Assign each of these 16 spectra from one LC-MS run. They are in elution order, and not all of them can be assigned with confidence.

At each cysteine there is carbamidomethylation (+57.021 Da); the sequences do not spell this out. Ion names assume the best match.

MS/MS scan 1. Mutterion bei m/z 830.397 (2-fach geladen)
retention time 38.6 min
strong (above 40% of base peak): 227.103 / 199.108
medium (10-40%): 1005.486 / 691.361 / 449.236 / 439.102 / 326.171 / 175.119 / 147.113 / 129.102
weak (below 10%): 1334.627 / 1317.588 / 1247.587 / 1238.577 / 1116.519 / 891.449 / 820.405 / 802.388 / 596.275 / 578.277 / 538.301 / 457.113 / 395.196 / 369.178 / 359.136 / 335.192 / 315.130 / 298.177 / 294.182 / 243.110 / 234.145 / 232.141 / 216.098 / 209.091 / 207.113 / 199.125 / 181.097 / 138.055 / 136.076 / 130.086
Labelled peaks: 147.113 = y1, 234.145 = y2, 335.192 = y3, 449.236 = y4, 578.277 = y5, 691.361 = y6, 820.405 = y7, 891.449 = y8, 1005.486 = y9, 1247.587 = y11, 1334.627 = y12, 227.103 = b2, 326.171 = b3, 129.102 = y1-H2O, 130.086 = y1-NH3, 802.388 = y7-H2O, 1116.519 = y10-NH3, 1317.588 = y12-NH3, 209.091 = b2-H2O, 395.196 = b4-H2O, 199.108 = a2, 298.177 = a3, 216.098 = internal NT, 243.110 = internal NQ, 315.130 = internal NAE
Candidates: {"(+26)-EAVSNQNAELENTSK": "good, 85%"}

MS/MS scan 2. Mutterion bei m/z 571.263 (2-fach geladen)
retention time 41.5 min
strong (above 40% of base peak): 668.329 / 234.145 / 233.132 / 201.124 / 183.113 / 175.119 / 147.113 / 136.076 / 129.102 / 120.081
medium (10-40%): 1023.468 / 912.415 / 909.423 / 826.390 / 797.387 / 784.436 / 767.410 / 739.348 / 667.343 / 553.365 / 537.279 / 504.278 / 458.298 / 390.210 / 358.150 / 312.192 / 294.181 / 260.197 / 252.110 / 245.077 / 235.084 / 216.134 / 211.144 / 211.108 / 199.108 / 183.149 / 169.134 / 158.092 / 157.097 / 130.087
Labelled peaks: 175.119 = y1, 504.278 = y4, 667.343 = y5, 158.092 = y1-NH3, 211.108 = b2-H2O, 201.124 = a2, 136.076 = immonium Y
Candidates: {"EVDEYTLDR isolated at M+2": "tentative, 60%"}

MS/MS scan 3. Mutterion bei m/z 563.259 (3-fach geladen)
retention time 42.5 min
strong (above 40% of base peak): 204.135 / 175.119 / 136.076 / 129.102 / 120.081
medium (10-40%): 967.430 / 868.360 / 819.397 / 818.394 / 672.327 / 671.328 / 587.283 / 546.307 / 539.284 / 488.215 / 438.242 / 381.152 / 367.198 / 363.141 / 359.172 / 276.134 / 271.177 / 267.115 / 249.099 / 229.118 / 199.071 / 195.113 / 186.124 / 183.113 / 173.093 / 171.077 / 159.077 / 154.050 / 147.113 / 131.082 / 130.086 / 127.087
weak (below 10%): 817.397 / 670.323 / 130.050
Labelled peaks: 819.397 = y7, 381.152 = b3, 868.360 = b7, 967.430 = b8, 229.118 = y2-H2O, 363.141 = b3-H2O, 359.172 = internal PFN, 488.215 = internal PFNE, 587.283 = internal PFNEV, 120.081 = immonium F
Candidates: {"NEHPFNEVKDTEEV isolated at M+1": "tentative, 60%"}

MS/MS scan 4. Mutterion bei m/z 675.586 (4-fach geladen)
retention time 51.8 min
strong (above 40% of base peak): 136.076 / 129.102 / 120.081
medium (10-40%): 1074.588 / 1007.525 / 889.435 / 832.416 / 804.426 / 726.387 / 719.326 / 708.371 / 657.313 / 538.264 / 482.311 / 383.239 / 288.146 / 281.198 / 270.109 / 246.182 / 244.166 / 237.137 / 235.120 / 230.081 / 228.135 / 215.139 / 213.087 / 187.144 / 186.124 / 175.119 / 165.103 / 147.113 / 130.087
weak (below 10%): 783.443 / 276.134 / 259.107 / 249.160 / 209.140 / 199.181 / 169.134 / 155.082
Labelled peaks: 147.113 = y1, 246.182 = y2, 383.239 = y3, 482.311 = y4, 783.443 = y7, 1007.525 = y9, 186.124 = b2, 726.387 = b6, 657.313 = b12 2+, 129.102 = y1-H2O, 130.087 = y1-NH3, 281.198 = b3-H2O, 708.371 = b6-H2O, 136.076 = immonium Y
Candidates: {"GKLYYTITDNSGNTYSHSVDVHVK isolated at M+1": "good, 90%"}

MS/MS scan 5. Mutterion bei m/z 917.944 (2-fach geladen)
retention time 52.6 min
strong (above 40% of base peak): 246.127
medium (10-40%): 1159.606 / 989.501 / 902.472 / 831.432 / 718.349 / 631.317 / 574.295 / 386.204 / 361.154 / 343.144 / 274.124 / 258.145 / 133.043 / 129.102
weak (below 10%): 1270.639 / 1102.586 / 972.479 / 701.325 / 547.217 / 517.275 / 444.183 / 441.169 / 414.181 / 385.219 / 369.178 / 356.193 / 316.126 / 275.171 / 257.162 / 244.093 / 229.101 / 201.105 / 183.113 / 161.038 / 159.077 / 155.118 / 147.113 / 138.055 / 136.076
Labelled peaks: 147.113 = y1, 275.171 = y2, 517.275 = y4, 574.295 = y5, 631.317 = y6, 718.349 = y7, 831.432 = y8, 902.472 = y9, 989.501 = y10, 1102.586 = y11, 1159.606 = y12, 274.124 = b2, 361.154 = b3, 547.217 = b5, 129.102 = y1-H2O, 257.162 = y2-H2O, 258.145 = y2-NH3, 385.219 = y3-H2O, 386.204 = y3-NH3, 701.325 = y7-NH3, 972.479 = y10-NH3, 1270.639 = y13-NH3, 343.144 = b3-H2O, 414.181 = b4-H2O, 133.043 = a1, 246.127 = a2, 159.077 = internal SA, 244.093 = internal DQ, 316.126 = internal SGGN
Candidates: {"CLSADQGISALSGGNQQK isolated at M+1": "firm, 99%"}

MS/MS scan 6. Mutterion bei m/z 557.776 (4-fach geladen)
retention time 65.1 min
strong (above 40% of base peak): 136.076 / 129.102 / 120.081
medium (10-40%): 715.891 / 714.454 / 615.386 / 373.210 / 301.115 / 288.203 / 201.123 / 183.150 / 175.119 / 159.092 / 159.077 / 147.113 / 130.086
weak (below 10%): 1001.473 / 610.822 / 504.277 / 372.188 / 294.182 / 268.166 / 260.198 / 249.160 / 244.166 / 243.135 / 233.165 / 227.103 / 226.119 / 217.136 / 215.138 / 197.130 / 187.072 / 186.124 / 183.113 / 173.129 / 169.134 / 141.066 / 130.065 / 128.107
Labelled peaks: 147.113 = y1, 294.182 = y2, 129.102 = y1-H2O, 130.086 = y1-NH3, 120.081 = immonium F, 136.076 = immonium Y, 159.092 = immonium W
Candidates: {"M(ox)EIKEDVKYLESHEWFK isolated at M+1": "speculative, 35%", "SILEDLDASTLSQM(ox)NFADIK isolated at M+1": "speculative, 15%", "MEIKEDVKYLESHEW(ox)FK isolated at M+1": "speculative, 10%"}

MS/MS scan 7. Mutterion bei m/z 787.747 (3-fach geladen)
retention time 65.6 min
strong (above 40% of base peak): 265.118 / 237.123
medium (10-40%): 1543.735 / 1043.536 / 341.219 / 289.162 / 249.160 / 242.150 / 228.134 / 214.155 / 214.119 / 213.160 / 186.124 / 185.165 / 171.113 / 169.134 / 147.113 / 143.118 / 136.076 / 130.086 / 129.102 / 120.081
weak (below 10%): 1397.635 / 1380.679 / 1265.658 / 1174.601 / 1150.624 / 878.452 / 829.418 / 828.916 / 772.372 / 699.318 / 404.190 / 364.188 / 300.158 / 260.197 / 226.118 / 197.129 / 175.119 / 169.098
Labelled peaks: 147.113 = y1, 260.197 = y2, 1150.624 = y9, 1265.658 = y10, 1380.679 = y11, 1543.735 = y12, 772.372 = y12 2+, 828.916 = y13 2+, 878.452 = y14 2+, 265.118 = b2, 364.188 = b3, 129.102 = y1-H2O, 130.086 = y1-NH3, 237.123 = a2, 185.165 = internal IV-CO, 213.160 = internal IV, 214.155 = internal QI-CO, 228.134 = internal VQ, 242.150 = internal QI, 341.219 = internal VQI, 136.076 = immonium Y, 829.418 = y13 2+ M+1
Candidates: {"TYVQIVIYDDKYNRDDVLK isolated at M+1": "firm, 99%"}

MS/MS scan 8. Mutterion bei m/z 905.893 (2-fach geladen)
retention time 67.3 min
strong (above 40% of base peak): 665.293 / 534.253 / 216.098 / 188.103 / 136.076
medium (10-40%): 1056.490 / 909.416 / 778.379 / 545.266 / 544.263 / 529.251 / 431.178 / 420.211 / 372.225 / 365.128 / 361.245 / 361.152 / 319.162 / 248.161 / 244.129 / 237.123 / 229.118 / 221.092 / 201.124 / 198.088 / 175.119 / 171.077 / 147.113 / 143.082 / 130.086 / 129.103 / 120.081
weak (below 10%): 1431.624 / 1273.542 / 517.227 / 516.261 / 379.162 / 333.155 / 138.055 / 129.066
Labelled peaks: 147.113 = y1, 319.162 = y3, 420.211 = y4, 534.253 = y5, 665.293 = y6, 778.379 = y7, 909.416 = y8, 1056.490 = y9, 1273.542 = y11, 216.098 = b2, 379.162 = b3, 129.103 = y1-H2O, 130.086 = y1-NH3, 244.129 = y2-H2O, 517.227 = y5-NH3, 198.088 = b2-H2O, 361.152 = b3-H2O, 188.103 = a2, 221.092 = internal YG, 365.128 = internal GCF, 120.081 = immonium F, 136.076 = immonium Y
Candidates: {"NTYGTGCFMLMNTGDK isolated at M+1": "good, 90%"}

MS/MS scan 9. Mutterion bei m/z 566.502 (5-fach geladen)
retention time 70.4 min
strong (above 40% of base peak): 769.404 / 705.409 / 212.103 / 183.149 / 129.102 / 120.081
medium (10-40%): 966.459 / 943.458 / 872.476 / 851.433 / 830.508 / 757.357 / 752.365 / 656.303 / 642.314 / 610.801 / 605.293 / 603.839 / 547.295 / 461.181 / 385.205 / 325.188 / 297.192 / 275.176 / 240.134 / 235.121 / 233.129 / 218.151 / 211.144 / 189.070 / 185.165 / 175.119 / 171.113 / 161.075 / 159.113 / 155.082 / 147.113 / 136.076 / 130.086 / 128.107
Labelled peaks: 147.113 = y1, 218.151 = y2, 769.404 = y7, 385.205 = y7 2+, 547.295 = y11 2+, 603.839 = y12 2+, 605.293 = b5, 752.365 = b6, 851.433 = b7, 966.459 = b8, 656.303 = b11 2+, 129.102 = y1-H2O, 130.086 = y1-NH3, 705.409 = y7-CH4SO, 240.134 = b2-H2O, 212.103 = internal GGP, 325.188 = internal IGGP, 461.181 = internal DKGC, 120.081 = immonium F
Candidates: {"KEFAEFVDKGCPLVIGGPLPHVM(ox)AAK isolated at M+2": "good, 85%"}

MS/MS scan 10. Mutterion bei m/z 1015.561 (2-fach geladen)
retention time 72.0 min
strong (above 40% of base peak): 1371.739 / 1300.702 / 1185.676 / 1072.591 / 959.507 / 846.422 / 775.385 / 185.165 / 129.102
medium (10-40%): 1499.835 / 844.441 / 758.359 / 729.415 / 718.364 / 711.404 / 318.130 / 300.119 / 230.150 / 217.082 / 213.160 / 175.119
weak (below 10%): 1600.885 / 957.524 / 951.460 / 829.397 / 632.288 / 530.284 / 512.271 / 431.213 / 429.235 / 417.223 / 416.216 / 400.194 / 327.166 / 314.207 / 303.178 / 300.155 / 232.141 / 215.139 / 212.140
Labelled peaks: 175.119 = y1, 232.141 = y2, 303.178 = y3, 417.223 = y4, 718.364 = y7, 775.385 = y8, 846.422 = y9, 959.507 = y10, 1072.591 = y11, 1185.676 = y12, 1300.702 = y13, 1371.739 = y14, 1499.835 = y15, 1600.885 = y16, 213.160 = b2, 314.207 = b3, 429.235 = b4, 530.284 = b5, 729.415 = b7, 844.441 = b8, 957.524 = b9, 400.194 = y4-NH3, 758.359 = y8-NH3, 829.397 = y9-NH3, 512.271 = b5-H2O, 711.404 = b7-H2O, 185.165 = a2, 212.140 = internal TK-H2O, 215.139 = internal LT, 217.082 = internal TD, 230.150 = internal TK, 300.119 = internal TDT-H2O, 300.155 = internal ADL, 318.130 = internal TDT, 416.216 = internal DTKA, 431.213 = internal LTDT
Candidates: {"VLTDTKADLLIAGPGFNAGR isolated at M+1": "firm, 99%"}

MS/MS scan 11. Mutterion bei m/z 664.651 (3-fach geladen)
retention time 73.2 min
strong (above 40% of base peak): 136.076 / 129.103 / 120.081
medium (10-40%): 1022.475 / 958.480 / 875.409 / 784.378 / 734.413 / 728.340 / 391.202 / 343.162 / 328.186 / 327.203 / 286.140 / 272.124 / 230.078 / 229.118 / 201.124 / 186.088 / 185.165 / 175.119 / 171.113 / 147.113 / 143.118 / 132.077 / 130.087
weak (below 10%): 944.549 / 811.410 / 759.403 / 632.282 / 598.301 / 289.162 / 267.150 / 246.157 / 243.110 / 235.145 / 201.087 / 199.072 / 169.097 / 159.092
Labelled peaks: 147.113 = y1, 391.202 = y3, 728.340 = y6, 875.409 = y7, 1022.475 = y8, 243.110 = b3, 129.103 = y1-H2O, 130.087 = y1-NH3, 327.203 = y3-CH4SO, 811.410 = y7-CH4SO, 958.480 = y8-CH4SO, 272.124 = internal VDG, 286.140 = internal DGI, 328.186 = internal DIV, 343.162 = internal NDI, 120.081 = immonium F
Candidates: {"GGQNDIVDGIFFAEHPM(ox)K isolated at M+1": "good, 85%"}

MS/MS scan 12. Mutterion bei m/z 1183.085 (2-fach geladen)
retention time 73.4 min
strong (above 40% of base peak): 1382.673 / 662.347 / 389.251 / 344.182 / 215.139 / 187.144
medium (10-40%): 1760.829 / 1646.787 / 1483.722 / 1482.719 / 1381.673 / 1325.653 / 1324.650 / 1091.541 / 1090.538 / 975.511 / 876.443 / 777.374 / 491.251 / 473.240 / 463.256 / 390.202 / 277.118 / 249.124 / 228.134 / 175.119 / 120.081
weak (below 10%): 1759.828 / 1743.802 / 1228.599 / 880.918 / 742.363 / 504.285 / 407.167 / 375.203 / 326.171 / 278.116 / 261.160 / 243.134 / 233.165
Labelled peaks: 175.119 = y1, 389.251 = y3, 662.347 = y6, 777.374 = y7, 876.443 = y8, 975.511 = y9, 1090.538 = y10, 1324.650 = y12, 1381.673 = y13, 1482.719 = y14, 1759.828 = y16, 215.139 = b2, 344.182 = b3, 491.251 = b4, 326.171 = b3-H2O, 473.240 = b4-H2O, 187.144 = a2, 463.256 = a4, 228.134 = internal IN, 233.165 = internal FI-CO, 243.134 = internal IE, 249.124 = internal EF-CO, 261.160 = internal FI, 277.118 = internal EF, 278.116 = internal NY, 375.203 = internal FIN, 390.202 = internal IEF, 407.167 = internal GPHD, 120.081 = immonium F, 1091.541 = y10 M+1, 1325.653 = y12 M+1, 1382.673 = y13 M+1, 1483.722 = y14 M+1, 1760.829 = y16 M+1
Candidates: {"TIEFINYTGPHDVVDSADTIR isolated at M+2": "firm, 98%"}

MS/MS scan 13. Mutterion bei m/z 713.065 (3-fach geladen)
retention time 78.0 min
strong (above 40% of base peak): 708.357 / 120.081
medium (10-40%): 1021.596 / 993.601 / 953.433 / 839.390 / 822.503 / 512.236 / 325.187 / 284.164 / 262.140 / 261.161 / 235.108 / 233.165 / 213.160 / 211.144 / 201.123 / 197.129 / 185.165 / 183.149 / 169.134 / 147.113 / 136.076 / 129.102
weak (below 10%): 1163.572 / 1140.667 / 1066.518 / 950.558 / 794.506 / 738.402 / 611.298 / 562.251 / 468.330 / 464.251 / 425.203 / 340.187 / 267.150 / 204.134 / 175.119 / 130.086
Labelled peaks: 147.113 = y1, 262.140 = y2, 425.203 = y3, 512.236 = y4, 611.298 = y5, 708.357 = y6, 213.160 = b2, 468.330 = b4, 822.503 = b7, 950.558 = b8, 1021.596 = b9, 129.102 = y1-H2O, 130.086 = y1-NH3, 185.165 = a2, 794.506 = a7, 993.601 = a9, 169.134 = internal PV-CO, 183.149 = internal IP-CO, 197.129 = internal PV, 211.144 = internal IP, 233.165 = internal FI-CO, 261.161 = internal FI, 562.251 = internal PVSYD, 120.081 = immonium F, 136.076 = immonium Y
Candidates: {"VIVRPWAQAFFIPVSYDK isolated at M+1": "good, 90%"}

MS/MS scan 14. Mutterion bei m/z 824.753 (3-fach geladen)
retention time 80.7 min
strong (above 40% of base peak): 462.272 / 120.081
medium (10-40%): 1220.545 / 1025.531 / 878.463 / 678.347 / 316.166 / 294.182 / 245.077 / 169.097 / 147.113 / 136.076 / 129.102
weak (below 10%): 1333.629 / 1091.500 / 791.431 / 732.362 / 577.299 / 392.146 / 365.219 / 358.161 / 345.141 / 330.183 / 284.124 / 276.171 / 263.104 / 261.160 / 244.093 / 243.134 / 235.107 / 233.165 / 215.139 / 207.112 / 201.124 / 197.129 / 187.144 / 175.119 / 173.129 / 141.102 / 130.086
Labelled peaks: 147.113 = y1, 294.182 = y2, 365.219 = y3, 462.272 = y4, 577.299 = y5, 678.347 = y6, 791.431 = y7, 878.463 = y8, 1025.531 = y9, 1091.500 = b9, 1220.545 = b10, 1333.629 = b11, 129.102 = y1-H2O, 130.086 = y1-NH3, 276.171 = y2-H2O, 141.102 = internal PA-CO, 169.097 = internal PA, 173.129 = internal SL-CO, 187.144 = internal LT-CO, 197.129 = internal LT-H2O, 201.124 = internal SL, 207.112 = internal FS-CO, 215.139 = internal LT, 233.165 = internal IF-CO, 235.107 = internal FS, 243.134 = internal EL, 244.093 = internal DQ, 245.077 = internal DE, 261.160 = internal IF, 263.104 = internal FD, 284.124 = internal DPA, 316.166 = internal PAF, 345.141 = internal DQT, 358.161 = internal DEL, 392.146 = internal EFD, 120.081 = immonium F
Candidates: {"LKDQTNEFDELIFSLTDPAFK isolated at M+1": "firm, 99%"}

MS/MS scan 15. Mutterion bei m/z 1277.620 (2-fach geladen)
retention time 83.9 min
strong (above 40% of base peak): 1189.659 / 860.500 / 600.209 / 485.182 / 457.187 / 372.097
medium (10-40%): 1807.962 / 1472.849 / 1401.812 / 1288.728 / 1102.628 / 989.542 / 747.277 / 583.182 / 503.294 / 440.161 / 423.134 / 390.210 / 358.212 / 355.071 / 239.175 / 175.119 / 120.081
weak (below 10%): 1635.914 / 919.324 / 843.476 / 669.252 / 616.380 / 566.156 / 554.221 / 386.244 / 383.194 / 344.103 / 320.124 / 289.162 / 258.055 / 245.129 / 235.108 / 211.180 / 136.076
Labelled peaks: 175.119 = y1, 289.162 = y2, 390.210 = y3, 503.294 = y4, 616.380 = y5, 860.500 = y7, 989.542 = y8, 1102.628 = y9, 1189.659 = y10, 1288.728 = y11, 1401.812 = y12, 1472.849 = y13, 1635.914 = y14, 1807.962 = y16, 258.055 = b2, 372.097 = b3, 485.182 = b4, 600.209 = b5, 747.277 = b6, 919.324 = b8, 843.476 = y7-NH3, 355.071 = b3-NH3, 583.182 = b5-NH3, 344.103 = a3, 457.187 = a4, 235.108 = internal YA, 245.129 = internal PF, 320.124 = internal DFG, 358.212 = internal PFL, 120.081 = immonium F, 136.076 = immonium Y
Candidates: {"CN(-nh3)NIDFGDYALVSLEPFLLTNR": "tentative, 50%", "CNN(-nh3)IDFGDYALVSLEPFLLTNR": "speculative, 25%"}
Too few site-determining ions to place the modification firmly.

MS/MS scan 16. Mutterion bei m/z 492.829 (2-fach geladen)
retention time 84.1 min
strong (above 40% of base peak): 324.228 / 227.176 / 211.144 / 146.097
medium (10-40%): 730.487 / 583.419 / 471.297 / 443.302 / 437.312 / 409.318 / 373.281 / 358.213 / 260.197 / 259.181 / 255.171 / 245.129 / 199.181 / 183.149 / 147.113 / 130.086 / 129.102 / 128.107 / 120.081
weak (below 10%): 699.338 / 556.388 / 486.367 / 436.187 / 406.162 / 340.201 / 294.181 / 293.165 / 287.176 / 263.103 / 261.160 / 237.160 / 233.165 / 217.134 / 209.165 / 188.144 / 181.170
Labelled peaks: 147.113 = y1, 260.197 = y2, 373.281 = y3, 486.367 = y4, 583.419 = y5, 730.487 = y6, 255.171 = b2, 129.102 = y1-H2O, 130.086 = y1-NH3, 237.160 = b2-H2O, 227.176 = a2, 324.228 = internal PLL, 358.213 = internal LFP, 437.312 = internal PLLL, 471.297 = internal LFPL, 120.081 = immonium F
Candidates: {"(ac)-VLFPLLLK": "good, 85%"}

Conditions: The sample material stems from Treponema denticola ATCC 35405. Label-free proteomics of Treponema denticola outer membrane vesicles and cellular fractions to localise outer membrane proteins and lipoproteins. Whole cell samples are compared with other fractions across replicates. The sample: strain: ATCC 35405. The proteins underwent trypsin digestion. The peptide ions were fragmented by HCD; the mass spectrometer was Q Exactive.